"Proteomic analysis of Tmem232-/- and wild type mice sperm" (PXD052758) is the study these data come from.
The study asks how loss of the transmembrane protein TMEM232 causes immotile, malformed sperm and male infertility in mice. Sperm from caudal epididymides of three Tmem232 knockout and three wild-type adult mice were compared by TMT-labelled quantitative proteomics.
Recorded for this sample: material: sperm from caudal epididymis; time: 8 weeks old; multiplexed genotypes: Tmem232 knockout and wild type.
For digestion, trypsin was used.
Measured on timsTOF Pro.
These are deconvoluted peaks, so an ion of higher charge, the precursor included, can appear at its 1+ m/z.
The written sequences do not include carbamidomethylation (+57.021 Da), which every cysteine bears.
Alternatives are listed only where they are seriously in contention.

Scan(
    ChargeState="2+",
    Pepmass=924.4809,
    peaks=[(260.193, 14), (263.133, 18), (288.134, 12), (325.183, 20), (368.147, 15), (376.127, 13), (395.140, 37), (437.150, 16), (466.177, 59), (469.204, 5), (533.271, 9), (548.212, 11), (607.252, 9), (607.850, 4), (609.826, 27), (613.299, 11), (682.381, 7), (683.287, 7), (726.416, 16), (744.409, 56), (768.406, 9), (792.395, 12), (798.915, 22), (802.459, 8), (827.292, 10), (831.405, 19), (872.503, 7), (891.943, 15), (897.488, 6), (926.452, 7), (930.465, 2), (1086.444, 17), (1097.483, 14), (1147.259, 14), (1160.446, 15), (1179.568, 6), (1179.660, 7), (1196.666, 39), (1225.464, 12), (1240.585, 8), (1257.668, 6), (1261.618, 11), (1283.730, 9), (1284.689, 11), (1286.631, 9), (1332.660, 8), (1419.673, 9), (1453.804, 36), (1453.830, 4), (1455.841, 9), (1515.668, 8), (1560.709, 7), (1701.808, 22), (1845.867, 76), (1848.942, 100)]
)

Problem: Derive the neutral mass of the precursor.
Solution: Evaluating 2 × (m/z − 1.00728) gives 1846.947 Da.

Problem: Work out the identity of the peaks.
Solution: 260.193 = y2 | 395.140 = b3 | 466.177 = b4 | 744.409 = y6 | 872.503 = y7 | 1179.660 = y10-NH3 | 1196.666 = y10 | 1283.730 = y11 | 1332.660 = b12 | 1453.830 = y13

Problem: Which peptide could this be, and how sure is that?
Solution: CSFAVSPNLKPMQQIK
Estimated confidence: secure, 99%